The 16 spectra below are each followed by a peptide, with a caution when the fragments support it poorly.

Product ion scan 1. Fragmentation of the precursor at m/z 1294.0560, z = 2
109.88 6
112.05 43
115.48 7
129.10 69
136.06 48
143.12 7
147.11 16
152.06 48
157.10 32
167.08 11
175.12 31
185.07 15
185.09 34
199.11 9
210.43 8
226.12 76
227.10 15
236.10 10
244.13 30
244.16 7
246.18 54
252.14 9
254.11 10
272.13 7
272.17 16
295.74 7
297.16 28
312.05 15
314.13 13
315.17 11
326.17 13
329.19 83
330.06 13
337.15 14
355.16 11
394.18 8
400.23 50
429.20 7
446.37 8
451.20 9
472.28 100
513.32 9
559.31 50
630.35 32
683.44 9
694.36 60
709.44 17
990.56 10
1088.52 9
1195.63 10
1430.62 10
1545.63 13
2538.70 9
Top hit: GVSAPSSTTGVDADDDESS(ph)VASPEVK
Estimated confidence: possible, 55%
Could also be: GVSAPSSTTGVDADDDES(ph)SVASPEVK [unlikely, 35%]
The peaks do not settle the modification site.
Peaks accounted for for the leading candidate:
| m/z | ion |
|---|---|
| 147.11 | y1 |
| 246.18 | y2 |
| 472.28 | y4 |
| 559.31 | y5 |
| 630.35 | y6 |
| 157.10 | b2 |
| 244.13 | b3 |
| 315.17 | b4 |
| 1430.62 | y14-H3PO4 |
| 226.12 | b3-H2O |
| 297.16 | b4-H2O |
| 129.10 | a2 |
| 167.08 | int PS-H2O |
| 185.09 | int PS |
| 199.11 | int PE-CO |
| 227.10 | int PE |
| 254.11 | int PSS-H2O |
| 272.13 | int PSS |
| 314.13 | int SPE |
| 326.17 | int PEV |

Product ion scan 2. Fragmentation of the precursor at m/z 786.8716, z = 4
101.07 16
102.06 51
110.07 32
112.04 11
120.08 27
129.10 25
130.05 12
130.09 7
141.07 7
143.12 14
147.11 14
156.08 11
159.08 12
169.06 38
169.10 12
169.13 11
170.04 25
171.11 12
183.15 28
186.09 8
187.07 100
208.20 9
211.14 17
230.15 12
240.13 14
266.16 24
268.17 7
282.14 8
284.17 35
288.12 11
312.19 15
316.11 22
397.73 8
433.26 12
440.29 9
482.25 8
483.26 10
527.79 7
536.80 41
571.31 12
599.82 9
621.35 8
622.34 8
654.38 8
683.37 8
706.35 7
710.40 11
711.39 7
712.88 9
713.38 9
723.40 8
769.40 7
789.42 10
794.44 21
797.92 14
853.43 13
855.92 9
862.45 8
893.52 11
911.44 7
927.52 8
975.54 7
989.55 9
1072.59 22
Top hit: (ac)-SGEPLTKVDS(ph)AVQGLEATS(ph)PPKESHIHK
Estimated confidence: possible, 60%
Could also be: (ac)-SGEPLT(ph)KVDSAVQGLEATS(ph)PPKESHIHK [unlikely, 25%]
The peaks do not settle the modification site.
Peaks accounted for for the leading candidate:
| m/z | ion |
|---|---|
| 147.11 | y1 |
| 284.17 | y2 |
| 621.35 | y5 |
| 975.54 | y8 |
| 1072.59 | y9 |
| 536.80 | y9++ |
| 706.35 | y12++ |
| 855.92 | y15++ |
| 911.44 | y24+++ |
| 130.05 | b1 |
| 187.07 | b2 |
| 316.11 | b3 |
| 129.10 | y1-H2O |
| 130.09 | y1-NH3 |
| 266.16 | y2-H2O |
| 527.79 | y9-H2O++ |
| 571.31 | y10-H3PO4++ |
| 169.06 | b2-H2O |
| 102.06 | a1 |
| 159.08 | a2 |
| 288.12 | a3 |
| 143.12 | int AV-CO |
| 171.11 | int AV |
| 183.15 | int PL-CO |
| 186.09 | int QG |
| 211.14 | int PL |
| 230.15 | int TK |
| 312.19 | int PLT |
| 440.29 | int PLTK |
| 654.38 | int PLTKVD |
| 101.07 | imm(Q) |
| 110.07 | imm(H) |

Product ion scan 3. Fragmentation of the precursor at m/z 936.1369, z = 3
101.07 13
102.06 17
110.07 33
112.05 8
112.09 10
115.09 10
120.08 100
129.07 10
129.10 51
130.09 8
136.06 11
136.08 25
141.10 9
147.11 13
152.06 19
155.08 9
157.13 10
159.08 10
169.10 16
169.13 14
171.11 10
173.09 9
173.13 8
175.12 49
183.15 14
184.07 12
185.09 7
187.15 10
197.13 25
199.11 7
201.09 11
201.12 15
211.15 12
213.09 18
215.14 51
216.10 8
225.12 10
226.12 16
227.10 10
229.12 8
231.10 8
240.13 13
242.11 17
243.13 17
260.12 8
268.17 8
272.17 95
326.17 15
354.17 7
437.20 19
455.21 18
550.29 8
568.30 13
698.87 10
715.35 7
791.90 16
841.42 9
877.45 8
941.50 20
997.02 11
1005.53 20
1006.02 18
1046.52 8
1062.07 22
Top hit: EIETLIQSLVGESRPVSVSTGANS(ph)PR
Estimated confidence: unlikely, 30%
Could also be: EIETLIQSLVGESRPVSVS(ph)TGANSPR [unlikely, 30%]; EIETLIQSLVGESRPVS(ph)VSTGANSPR [unlikely, 20%]; EIETLIQSLVGESRPVSVST(ph)GANSPR [unlikely, 10%]
The peaks do not settle the modification site.
Peaks accounted for for the leading candidate:
| m/z | ion |
|---|---|
| 175.12 | y1 |
| 272.17 | y2 |
| 243.13 | b2 |
| 698.87 | y14-H3PO4++ |
| 791.90 | y16-H3PO4++ |
| 841.42 | y17-H3PO4++ |
| 941.50 | y19-H3PO4++ |
| 1005.53 | y20-H3PO4++ |
| 1062.07 | y21-H3PO4++ |
| 225.12 | b2-H2O |
| 354.17 | b3-H2O |
| 455.21 | b4-H2O |
| 568.30 | b5-H2O |
| 102.06 | a1 |
| 215.14 | a2 |
| 101.07 | imm(Q) |
| 112.09 | imm(R-NH3) |

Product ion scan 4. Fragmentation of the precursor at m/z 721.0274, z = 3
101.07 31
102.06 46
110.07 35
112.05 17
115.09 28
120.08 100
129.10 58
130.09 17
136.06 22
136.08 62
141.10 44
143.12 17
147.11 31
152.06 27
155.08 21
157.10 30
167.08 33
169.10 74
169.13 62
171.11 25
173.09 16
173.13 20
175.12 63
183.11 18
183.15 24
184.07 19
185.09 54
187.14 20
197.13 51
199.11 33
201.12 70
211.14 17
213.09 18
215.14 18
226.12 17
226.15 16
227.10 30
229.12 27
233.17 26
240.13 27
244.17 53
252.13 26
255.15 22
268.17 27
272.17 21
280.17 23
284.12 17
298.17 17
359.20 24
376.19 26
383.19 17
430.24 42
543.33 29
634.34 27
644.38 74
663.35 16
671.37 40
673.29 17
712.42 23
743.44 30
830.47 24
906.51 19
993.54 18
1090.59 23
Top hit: SPLHS(ph)PLTASPSYVTLASPR
Estimated confidence: possible, 45%
Could also be: S(ph)PLHSPLTASPSYVTLASPR [unlikely, 25%]; SPLHSPLTAS(ph)PSYVTLASPR [unlikely, 20%]; SPLHSPLT(ph)ASPSYVTLASPR [unlikely, 5%]
The peaks do not settle the modification site.
Peaks accounted for for the leading candidate:
| m/z | ion |
|---|---|
| 175.12 | y1 |
| 272.17 | y2 |
| 359.20 | y3 |
| 430.24 | y4 |
| 543.33 | y5 |
| 644.38 | y6 |
| 743.44 | y7 |
| 906.51 | y8 |
| 993.54 | y9 |
| 1090.59 | y10 |
| 185.09 | b2 |
| 298.17 | b3 |
| 255.15 | y2-NH3 |
| 167.08 | b2-H2O |
| 280.17 | b3-H2O |
| 157.10 | a2 |
| 110.07 | imm(H) |
| 136.08 | imm(Y) |

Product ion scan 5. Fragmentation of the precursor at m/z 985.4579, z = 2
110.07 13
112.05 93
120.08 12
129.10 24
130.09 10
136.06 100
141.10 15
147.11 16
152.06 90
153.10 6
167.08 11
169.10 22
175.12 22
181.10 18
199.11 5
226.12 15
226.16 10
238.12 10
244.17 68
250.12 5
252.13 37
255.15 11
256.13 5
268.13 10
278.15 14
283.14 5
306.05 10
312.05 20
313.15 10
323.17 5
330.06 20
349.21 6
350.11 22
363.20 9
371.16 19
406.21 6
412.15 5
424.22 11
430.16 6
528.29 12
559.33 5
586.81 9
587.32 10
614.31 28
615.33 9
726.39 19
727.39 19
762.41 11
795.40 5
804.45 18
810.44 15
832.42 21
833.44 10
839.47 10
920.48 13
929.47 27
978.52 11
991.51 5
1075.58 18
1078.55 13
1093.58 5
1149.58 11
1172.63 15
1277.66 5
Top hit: S(ph)NVPAGSGAASASASTSLAQR
Estimated confidence: probable, 90%
Peaks accounted for:
| m/z | ion |
|---|---|
| 175.12 | y1 |
| 762.41 | y7 |
| 833.44 | y8 |
| 920.48 | y9 |
| 991.51 | y10 |
| 1078.55 | y11 |
| 1149.58 | y12 |
| 1277.66 | y14 |
| 795.40 | y18++ |
| 283.14 | b3-H3PO4 |

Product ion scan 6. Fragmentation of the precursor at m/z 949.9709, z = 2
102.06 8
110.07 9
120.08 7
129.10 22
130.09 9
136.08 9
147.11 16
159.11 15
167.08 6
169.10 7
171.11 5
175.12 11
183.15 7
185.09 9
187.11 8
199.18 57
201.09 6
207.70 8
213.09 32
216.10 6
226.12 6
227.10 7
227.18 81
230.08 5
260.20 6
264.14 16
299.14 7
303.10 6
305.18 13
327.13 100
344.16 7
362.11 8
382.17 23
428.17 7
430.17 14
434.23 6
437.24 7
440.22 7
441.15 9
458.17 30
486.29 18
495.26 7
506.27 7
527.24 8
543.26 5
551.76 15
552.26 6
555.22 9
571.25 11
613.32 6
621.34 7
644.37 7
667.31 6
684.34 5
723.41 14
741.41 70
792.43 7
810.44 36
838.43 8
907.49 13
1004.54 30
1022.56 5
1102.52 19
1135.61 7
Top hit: ILLPDNMPPS(ph)PPLESAK
Estimated confidence: confident, 99%
Peaks accounted for:
| m/z | ion |
|---|---|
| 147.11 | y1 |
| 305.18 | y3 |
| 434.23 | y4 |
| 741.41 | y7 |
| 1102.52 | y10 |
| 551.76 | y10++ |
| 227.18 | b2 |
| 129.10 | y1-H2O |
| 130.09 | y1-NH3 |
| 723.41 | y7-H2O |
| 810.44 | y8-H3PO4 |
| 907.49 | y9-H3PO4 |
| 1004.54 | y10-H3PO4 |
| 199.18 | a2 |
| 185.09 | int PD-CO |
| 213.09 | int PD |
| 230.08 | int DN |
| 327.13 | int PDN |
| 362.11 | int PPS(ph) |
| 437.24 | int PPLE |
| 458.17 | int PDNM |
| 555.22 | int PDNMP |
| 102.06 | imm(E) |

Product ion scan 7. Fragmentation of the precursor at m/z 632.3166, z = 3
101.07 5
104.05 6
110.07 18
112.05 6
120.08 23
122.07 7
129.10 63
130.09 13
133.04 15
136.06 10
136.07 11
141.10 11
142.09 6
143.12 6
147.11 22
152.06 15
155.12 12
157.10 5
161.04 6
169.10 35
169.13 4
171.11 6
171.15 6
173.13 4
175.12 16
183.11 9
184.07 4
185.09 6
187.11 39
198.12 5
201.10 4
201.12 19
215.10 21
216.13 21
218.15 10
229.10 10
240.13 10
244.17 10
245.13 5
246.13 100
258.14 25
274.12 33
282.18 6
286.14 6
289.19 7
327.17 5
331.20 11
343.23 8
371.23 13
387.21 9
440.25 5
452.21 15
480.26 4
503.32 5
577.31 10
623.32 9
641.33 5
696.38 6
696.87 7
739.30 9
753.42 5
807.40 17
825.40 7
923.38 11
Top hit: C(cam)LISGLLSKPSPGSS(ph)PSK
Estimated confidence: likely, 65%
Could also be: C(cam)LISGLLSKPSPGS(ph)SPSK [unlikely, 20%]
The peaks do not settle the modification site.
Peaks accounted for for the leading candidate:
| m/z | ion |
|---|---|
| 147.11 | y1 |
| 331.20 | y3 |
| 739.30 | y7 |
| 923.38 | y9 |
| 274.12 | b2 |
| 387.21 | b3 |
| 129.10 | y1-H2O |
| 130.09 | y1-NH3 |
| 216.13 | y2-H2O |
| 157.10 | y3-H2O++ |
| 641.33 | y7-H3PO4 |
| 825.40 | y9-H3PO4 |
| 577.31 | y12-H3PO4++ |
| 133.04 | a1 |
| 246.13 | a2 |
| 240.13 | int ISG-H2O |
| 258.14 | int ISG |
| 371.23 | int LISG |

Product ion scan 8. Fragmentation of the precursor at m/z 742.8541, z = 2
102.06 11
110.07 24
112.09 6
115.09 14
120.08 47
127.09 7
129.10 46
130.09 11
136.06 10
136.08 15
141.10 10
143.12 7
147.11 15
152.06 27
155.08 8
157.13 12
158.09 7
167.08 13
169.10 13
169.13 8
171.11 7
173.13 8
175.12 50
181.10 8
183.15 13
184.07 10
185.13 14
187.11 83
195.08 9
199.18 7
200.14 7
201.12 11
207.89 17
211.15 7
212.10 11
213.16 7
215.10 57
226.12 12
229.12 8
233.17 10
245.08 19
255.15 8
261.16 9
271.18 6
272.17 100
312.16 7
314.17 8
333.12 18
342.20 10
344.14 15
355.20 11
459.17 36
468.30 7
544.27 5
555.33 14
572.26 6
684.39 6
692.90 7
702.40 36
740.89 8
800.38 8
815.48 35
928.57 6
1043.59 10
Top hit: DVEDIIFSLT(ph)PR
Estimated confidence: probable, 95%
Could also be: DVEDIIFS(ph)LTPR [unlikely, 5%]
The peaks do not settle the modification site.
Peaks accounted for for the leading candidate:
| m/z | ion |
|---|---|
| 175.12 | y1 |
| 272.17 | y2 |
| 215.10 | b2 |
| 344.14 | b3 |
| 459.17 | b4 |
| 572.26 | b5 |
| 158.09 | y1-NH3 |
| 255.15 | y2-NH3 |
| 355.20 | y3-H3PO4 |
| 468.30 | y4-H3PO4 |
| 555.33 | y5-H3PO4 |
| 702.40 | y6-H3PO4 |
| 815.48 | y7-H3PO4 |
| 928.57 | y8-H3PO4 |
| 1043.59 | y9-H3PO4 |
| 187.11 | a2 |
| 173.13 | int SL-CO |
| 201.12 | int SL |
| 229.12 | int VE |
| 233.17 | int IF-CO |
| 245.08 | int ED |
| 261.16 | int IF |
| 342.20 | int DII |
| 102.06 | imm(E) |
| 112.09 | imm(R-NH3) |
| 120.08 | imm(F) |

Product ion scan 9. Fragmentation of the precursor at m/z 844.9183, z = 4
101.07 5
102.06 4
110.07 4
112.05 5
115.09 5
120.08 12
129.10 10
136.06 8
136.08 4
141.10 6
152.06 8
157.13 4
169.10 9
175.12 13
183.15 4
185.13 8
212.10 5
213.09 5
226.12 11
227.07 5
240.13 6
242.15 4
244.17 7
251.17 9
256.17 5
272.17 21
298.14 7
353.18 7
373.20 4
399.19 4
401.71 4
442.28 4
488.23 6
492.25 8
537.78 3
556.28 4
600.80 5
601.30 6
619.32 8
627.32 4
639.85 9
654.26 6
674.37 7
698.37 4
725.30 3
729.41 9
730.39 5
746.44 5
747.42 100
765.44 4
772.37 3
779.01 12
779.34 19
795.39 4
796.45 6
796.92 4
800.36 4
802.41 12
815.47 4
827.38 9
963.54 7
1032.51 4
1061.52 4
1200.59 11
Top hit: QIQVQTEPDPQPPVES(ph)PIIPAETPQATTER
Estimated confidence: probable, 85%
Peaks accounted for:
| m/z | ion |
|---|---|
| 175.12 | y1 |
| 353.18 | y6++ |
| 802.41 | y7 |
| 401.71 | y7++ |
| 1032.51 | y9 |
| 1200.59 | y11 |
| 600.80 | y11++ |
| 242.15 | b2 |
| 698.37 | b6 |
| 796.92 | y15-H3PO4++ |
| 101.07 | a1 |
| 102.06 | imm(E) |
| 601.30 | y11++ 13C |

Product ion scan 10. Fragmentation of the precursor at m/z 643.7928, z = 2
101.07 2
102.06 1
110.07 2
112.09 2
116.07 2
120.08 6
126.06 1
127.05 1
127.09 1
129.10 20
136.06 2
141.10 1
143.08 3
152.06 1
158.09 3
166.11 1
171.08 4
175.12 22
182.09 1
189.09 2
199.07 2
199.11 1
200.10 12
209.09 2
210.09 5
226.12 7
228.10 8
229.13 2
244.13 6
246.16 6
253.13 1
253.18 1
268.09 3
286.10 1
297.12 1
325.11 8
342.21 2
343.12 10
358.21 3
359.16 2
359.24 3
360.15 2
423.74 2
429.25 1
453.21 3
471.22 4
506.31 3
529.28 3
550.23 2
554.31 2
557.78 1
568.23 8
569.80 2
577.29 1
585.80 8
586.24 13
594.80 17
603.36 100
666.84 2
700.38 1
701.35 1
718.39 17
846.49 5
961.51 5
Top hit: GS(ph)TDKDPFLAR
Estimated confidence: likely, 65%
Could also be: GST(ph)DKDPFLAR [unlikely, 35%]
The peaks do not settle the modification site.
Peaks accounted for for the leading candidate:
| m/z | ion |
|---|---|
| 175.12 | y1 |
| 246.16 | y2 |
| 359.24 | y3 |
| 506.31 | y4 |
| 603.36 | y5 |
| 718.39 | y6 |
| 846.49 | y7 |
| 423.74 | y7++ |
| 961.51 | y8 |
| 158.09 | y1-NH3 |
| 229.13 | y2-NH3 |
| 342.21 | y3-NH3 |
| 700.38 | y6-H2O |
| 701.35 | y6-NH3 |
| 127.05 | b2-H3PO4 |
| 228.10 | b3-H3PO4 |
| 343.12 | b4-H3PO4 |
| 471.22 | b5-H3PO4 |
| 586.24 | b6-H3PO4 |
| 594.80 | precursor-H3PO4++ |
| 244.13 | int DK |
| 358.21 | int PFL |
| 359.16 | int DKD |
| 360.15 | int DPF |
| 429.25 | int PFLA |
| 112.09 | imm(R-NH3) |
| 120.08 | imm(F) |

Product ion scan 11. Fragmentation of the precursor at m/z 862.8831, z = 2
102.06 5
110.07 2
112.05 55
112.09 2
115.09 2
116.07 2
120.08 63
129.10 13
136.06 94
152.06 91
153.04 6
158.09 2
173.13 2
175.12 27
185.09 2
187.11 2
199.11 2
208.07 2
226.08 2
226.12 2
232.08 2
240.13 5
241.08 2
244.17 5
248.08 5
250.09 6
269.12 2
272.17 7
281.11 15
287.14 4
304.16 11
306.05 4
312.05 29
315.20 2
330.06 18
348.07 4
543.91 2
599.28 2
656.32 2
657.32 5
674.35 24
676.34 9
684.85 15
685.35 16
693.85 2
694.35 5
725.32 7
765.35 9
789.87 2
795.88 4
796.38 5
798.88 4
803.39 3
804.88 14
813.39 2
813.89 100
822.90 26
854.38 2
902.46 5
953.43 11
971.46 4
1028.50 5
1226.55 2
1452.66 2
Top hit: (ac)-SEPSRGS(ph)VEPSSVER
Estimated confidence: probable, 90%
Peaks accounted for:
| m/z | ion |
|---|---|
| 175.12 | y1 |
| 304.16 | y2 |
| 674.35 | y6 |
| 803.39 | y7 |
| 902.46 | y8 |
| 599.28 | b5 |
| 158.09 | y1-NH3 |
| 287.14 | y2-NH3 |
| 657.32 | y6-NH3 |
| 1028.50 | y10-H3PO4 |
| 684.85 | y13-H3PO4++ |
| 241.08 | b2-H2O |
| 725.32 | b7-H3PO4 |
| 953.43 | b9-H3PO4 |
| 1452.66 | b14-H3PO4 |
| 102.06 | a1 |
| 813.89 | precursor-H3PO4++ |
| 112.09 | imm(R-NH3) |
| 685.35 | y13-H3PO4++ 13C |

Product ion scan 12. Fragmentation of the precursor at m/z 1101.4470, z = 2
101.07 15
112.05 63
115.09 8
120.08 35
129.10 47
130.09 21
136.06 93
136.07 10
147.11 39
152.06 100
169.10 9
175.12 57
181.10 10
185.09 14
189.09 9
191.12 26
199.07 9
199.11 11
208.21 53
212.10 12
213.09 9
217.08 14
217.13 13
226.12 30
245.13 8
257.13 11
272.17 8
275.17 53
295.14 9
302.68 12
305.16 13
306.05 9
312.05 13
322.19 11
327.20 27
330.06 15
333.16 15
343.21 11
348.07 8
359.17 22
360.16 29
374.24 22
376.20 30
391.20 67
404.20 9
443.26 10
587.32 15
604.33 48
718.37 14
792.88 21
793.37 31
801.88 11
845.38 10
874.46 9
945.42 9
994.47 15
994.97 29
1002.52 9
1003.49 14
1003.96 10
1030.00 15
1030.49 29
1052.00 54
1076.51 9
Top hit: AFGGAPFDGS(ph)DRSQTSS(ph)VGAK
Estimated confidence: unlikely, 25%
Could also be: AFGGAPFDGS(ph)DRSQTS(ph)SVGAK [unlikely, 15%]; AFGGAPFDGS(ph)DRS(ph)QTSSVGAK [unlikely, 10%]; AFGGAPFDGS(ph)DRSQT(ph)SSVGAK [unlikely, 10%]
The peaks do not settle the modification site.
Peaks accounted for for the leading candidate:
| m/z | ion |
|---|---|
| 147.11 | y1 |
| 275.17 | y3 |
| 374.24 | y4 |
| 333.16 | b4 |
| 404.20 | b5 |
| 129.10 | y1-H2O |
| 130.09 | y1-NH3 |
| 443.26 | y5-H3PO4 |
| 191.12 | a2 |
| 305.16 | a4 |
| 376.20 | a5 |
| 101.07 | imm(Q) |
| 120.08 | imm(F) |

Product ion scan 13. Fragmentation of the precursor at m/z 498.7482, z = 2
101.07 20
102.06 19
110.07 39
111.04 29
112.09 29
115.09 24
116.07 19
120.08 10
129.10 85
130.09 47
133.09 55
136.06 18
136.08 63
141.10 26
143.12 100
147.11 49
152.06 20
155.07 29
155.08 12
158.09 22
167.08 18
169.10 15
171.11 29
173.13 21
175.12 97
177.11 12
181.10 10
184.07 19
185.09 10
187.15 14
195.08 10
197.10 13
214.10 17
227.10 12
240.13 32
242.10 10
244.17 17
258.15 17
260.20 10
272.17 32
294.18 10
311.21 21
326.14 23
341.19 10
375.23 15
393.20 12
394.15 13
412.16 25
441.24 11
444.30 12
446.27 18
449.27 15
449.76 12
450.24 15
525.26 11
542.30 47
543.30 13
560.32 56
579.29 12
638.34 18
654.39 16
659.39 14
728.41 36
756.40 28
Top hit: AVS(ph)VNALSR
Estimated confidence: confident, 99%
Peaks accounted for:
| m/z | ion |
|---|---|
| 175.12 | y1 |
| 375.23 | y3 |
| 446.27 | y4 |
| 560.32 | y5 |
| 659.39 | y6 |
| 171.11 | b2 |
| 158.09 | y1-NH3 |
| 542.30 | y5-H2O |
| 728.41 | y7-H3PO4 |
| 240.13 | b3-H3PO4 |
| 143.12 | a2 |
| 449.76 | precursor-H3PO4++ |
| 112.09 | imm(R-NH3) |

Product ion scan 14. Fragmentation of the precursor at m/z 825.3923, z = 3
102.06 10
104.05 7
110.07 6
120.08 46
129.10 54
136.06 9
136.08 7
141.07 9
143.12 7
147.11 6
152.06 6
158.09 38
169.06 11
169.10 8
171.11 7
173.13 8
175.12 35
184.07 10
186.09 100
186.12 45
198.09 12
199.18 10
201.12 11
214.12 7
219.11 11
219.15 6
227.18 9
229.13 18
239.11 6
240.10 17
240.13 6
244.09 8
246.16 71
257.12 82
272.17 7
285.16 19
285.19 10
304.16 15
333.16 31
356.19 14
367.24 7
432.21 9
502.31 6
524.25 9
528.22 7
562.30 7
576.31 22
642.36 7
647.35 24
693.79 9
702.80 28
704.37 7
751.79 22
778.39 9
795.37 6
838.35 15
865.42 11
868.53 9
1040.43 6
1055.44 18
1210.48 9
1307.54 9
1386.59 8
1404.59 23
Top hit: LIGT(ph)PPPPLLEDDGNSMAGSASVR
Estimated confidence: probable, 85%
Peaks accounted for:
| m/z | ion |
|---|---|
| 175.12 | y1 |
| 576.31 | y6 |
| 647.35 | y7 |
| 778.39 | y8 |
| 865.42 | y9 |
| 227.18 | b2 |
| 158.09 | y1-NH3 |
| 367.24 | b4-H3PO4 |
| 868.53 | b9-H3PO4 |
| 199.18 | a2 |
| 102.06 | imm(E) |
| 104.05 | imm(M) |

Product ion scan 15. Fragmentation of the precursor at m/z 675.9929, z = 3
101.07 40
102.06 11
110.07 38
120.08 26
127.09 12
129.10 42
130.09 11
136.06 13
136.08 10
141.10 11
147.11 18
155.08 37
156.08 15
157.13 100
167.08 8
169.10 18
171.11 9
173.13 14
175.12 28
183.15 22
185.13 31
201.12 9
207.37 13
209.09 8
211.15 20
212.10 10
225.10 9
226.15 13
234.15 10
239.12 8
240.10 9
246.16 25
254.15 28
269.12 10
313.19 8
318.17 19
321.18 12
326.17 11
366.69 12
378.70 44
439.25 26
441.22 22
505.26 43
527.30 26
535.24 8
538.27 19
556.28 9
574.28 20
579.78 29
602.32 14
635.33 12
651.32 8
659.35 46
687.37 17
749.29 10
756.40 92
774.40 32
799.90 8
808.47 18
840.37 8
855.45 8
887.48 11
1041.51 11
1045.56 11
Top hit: ALQQASHFSALSIS(ph)PSSSK
Estimated confidence: probable, 95%
Peaks accounted for:
| m/z | ion |
|---|---|
| 147.11 | y1 |
| 234.15 | y2 |
| 321.18 | y3 |
| 505.26 | y5 |
| 185.13 | b2 |
| 313.19 | b3 |
| 1041.51 | b10 |
| 129.10 | y1-H2O |
| 130.09 | y1-NH3 |
| 574.28 | y6-H3PO4 |
| 687.37 | y7-H3PO4 |
| 774.40 | y8-H3PO4 |
| 887.48 | y9-H3PO4 |
| 1045.56 | y11-H3PO4 |
| 157.13 | a2 |
| 101.07 | imm(Q) |
| 110.07 | imm(H) |
| 120.08 | imm(F) |

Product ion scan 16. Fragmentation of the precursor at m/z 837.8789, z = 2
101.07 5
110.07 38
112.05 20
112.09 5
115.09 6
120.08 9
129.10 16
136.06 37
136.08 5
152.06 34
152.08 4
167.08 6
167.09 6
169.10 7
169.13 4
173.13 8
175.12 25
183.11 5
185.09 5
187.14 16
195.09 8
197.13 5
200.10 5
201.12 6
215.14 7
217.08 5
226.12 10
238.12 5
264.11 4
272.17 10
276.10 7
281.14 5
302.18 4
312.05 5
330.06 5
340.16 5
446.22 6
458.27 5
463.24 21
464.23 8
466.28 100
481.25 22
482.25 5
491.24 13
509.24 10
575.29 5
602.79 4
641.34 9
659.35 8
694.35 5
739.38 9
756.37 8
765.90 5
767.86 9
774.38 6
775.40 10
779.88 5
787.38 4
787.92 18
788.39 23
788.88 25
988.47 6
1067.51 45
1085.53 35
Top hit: TLAGM(ox)VS(ph)GSPPDPPPR
Estimated confidence: possible, 45%
Could also be: TLAGM(ox)VSGS(ph)PPDPPPR [possible, 40%]
The peaks do not settle the modification site.
Peaks accounted for for the leading candidate:
| m/z | ion |
|---|---|
| 175.12 | y1 |
| 272.17 | y2 |
| 466.28 | y4 |
| 775.40 | y7 |
| 215.14 | b2 |
| 988.47 | y10-H3PO4 |
| 197.13 | b2-H2O |
| 187.14 | a2 |
| 788.88 | precursor-H3PO4++ |
| 276.10 | int AGM(ox) |
| 112.09 | imm(R-NH3) |

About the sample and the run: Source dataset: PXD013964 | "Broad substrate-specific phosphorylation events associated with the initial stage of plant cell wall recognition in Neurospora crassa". The analysed material came from Neurospora crassa. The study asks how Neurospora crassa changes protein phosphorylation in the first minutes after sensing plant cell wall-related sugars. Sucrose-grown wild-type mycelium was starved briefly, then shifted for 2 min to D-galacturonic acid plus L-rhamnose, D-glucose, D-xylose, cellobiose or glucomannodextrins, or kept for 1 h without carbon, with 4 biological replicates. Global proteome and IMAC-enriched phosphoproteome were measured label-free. The digestion used trypsin. What were the spectra measured on? Q Exactive.